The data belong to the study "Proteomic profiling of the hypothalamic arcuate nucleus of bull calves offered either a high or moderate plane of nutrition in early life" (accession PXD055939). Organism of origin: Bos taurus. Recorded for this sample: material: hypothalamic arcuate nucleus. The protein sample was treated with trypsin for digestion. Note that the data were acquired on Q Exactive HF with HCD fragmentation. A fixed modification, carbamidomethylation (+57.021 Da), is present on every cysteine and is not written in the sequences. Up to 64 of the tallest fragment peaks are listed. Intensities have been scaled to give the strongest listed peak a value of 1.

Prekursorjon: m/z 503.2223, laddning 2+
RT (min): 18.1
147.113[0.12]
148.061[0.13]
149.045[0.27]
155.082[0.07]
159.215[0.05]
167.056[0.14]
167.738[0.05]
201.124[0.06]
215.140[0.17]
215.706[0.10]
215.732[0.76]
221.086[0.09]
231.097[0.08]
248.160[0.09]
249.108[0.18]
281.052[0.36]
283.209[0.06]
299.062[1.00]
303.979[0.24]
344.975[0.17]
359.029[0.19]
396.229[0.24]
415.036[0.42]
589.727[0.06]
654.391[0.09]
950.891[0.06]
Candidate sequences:
* GPAETEATTE	highly likely
Molecular formula: C40H64N10O20
Intensity explained: 9%
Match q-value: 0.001
Protein: Twinfilin-1 (TWF1, Q56JV6)
Order not shown by the fragments: G1-P2, A3-T8
Fragment annotation:
- 148.061: y1
- 249.108: y2
- 155.082: b2
- 231.097: y2-H2O